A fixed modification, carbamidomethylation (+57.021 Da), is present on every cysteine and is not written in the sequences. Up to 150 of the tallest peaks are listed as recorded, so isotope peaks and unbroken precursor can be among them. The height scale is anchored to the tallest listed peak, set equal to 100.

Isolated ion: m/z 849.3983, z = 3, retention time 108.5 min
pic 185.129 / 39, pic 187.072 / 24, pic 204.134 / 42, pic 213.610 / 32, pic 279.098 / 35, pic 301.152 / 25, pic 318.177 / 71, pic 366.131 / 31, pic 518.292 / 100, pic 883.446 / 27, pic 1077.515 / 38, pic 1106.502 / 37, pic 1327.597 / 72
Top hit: YDSVGGVLDAEISYDEDSITVNGK
Est. probability: 90%
Runners-up: n/a
PTMs: none; Calculated monoisotopic mass: 2545.1708 Da; Precursor mass error: +0.9 ppm; Bonds covered: 8 of 23; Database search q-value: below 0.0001; Protein match: Type I glyceraldehyde-3-phosphate dehydrogenase (gap, A0ACD4B9X8); Position in protein: 48-71
Annotated peaks:
187.07	int DA
204.13	y2
279.10	b2
301.15	y3-NH3
318.18	y3
366.13	b3
518.29	y5
1077.52	y10
1106.50	b11
1327.60	y12

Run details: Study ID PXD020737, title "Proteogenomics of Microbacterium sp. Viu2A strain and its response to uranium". The analysed material came from Microbacterium sp. Sample details: strain: Viu2A. Proteins were subjected to digestion with trypsin. Acquisition instrument: Q Exactive HF.